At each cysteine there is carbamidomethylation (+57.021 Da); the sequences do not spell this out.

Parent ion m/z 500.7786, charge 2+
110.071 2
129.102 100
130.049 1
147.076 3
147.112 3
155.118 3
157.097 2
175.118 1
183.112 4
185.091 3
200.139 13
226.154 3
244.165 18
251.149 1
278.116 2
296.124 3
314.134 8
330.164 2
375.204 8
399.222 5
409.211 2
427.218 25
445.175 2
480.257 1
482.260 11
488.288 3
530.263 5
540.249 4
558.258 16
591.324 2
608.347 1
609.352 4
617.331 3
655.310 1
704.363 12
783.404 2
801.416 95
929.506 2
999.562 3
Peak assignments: 129.102 y1-H2O, 147.112 y1, 157.097 internal-PS-CO, 183.112 b2-NH3, 185.091 internal-PS, 200.139 b2, 226.154 y2-H2O, 244.165 y2, 296.124 internal-PSE-H2O, 314.134 internal-PSE, 330.164 internal-SEL, 375.204 y3, 427.218 internal-PSEL, 488.288 y4, 558.258 internal-PSELM, 617.331 y5, 655.310 internal-PSELMP, 704.363 y6, 783.404 y7-H2O, 801.416 y7, 929.506 y8
Candidates, best first:
#1 AKPSELMPK (99%)
Modified residues: none | Theoretical neutral mass: 999.5423 Da | Share of listed intensity explained: 86% | Backbone bonds with an ion: 8 of 8 | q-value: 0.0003

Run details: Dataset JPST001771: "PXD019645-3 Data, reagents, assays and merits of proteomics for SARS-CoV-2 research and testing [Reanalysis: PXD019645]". Conditions of this sample: material: cells. Digestion: trypsin. The spectra were recorded on Orbitrap Fusion Lumos.